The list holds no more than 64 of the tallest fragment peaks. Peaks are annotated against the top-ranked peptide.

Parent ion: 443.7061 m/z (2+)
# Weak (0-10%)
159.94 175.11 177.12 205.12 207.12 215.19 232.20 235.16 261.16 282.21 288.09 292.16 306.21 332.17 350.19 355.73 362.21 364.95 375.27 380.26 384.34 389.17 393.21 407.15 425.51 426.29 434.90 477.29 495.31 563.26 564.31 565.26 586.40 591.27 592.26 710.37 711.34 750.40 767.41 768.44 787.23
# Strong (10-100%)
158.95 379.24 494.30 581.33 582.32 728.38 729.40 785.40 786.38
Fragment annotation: 175.11 y1+ +R; 232.20 y2+ +G; 379.24 y3+ +F; 494.30 y4+ +D; 581.33 y5+ +S; 728.38 y6+ +F; 785.40 y7+ +G; 158.95 b2+ +TG; 306.21 b3+ +F; 393.21 b4+ +S; 215.19 y2-NH3+; 362.21 y3-NH3+; 563.26 y5-H2O+; 710.37 y6-H2O+; 768.44 y7-NH3+; 288.09 b3-H2O+; 434.90 p-H2O++; 380.26 y3+ isotope; 495.31 y4+ isotope; 582.32 y5+ isotope; 729.40 y6+ isotope; 786.38 y7+ isotope
Match: TGFSDFGR
Reliability: 99%
Modified residues: none; Theoretical neutral mass: 885.3981 Da; Error: -0.5 ppm; Intensity explained: 86%; Bonds covered: 7 of 7; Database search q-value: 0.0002; Order taken from the database: none

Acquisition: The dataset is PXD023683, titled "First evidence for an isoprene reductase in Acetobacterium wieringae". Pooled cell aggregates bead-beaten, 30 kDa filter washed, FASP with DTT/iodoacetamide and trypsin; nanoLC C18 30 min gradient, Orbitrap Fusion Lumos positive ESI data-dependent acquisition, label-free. Conditions of this sample: organism: enrichment culture (Acetobacterium wieringae and Comamonas sp.); material: cells; medium: H2/bicarbonate minimal medium; treatment: no isoprene; time: 10 days. The sample was digested using trypsin. The instrument in this experiment was Orbitrap Fusion Lumos; ions were fragmented by HCD. MS2 resolution: low (0.5 m/z tolerance).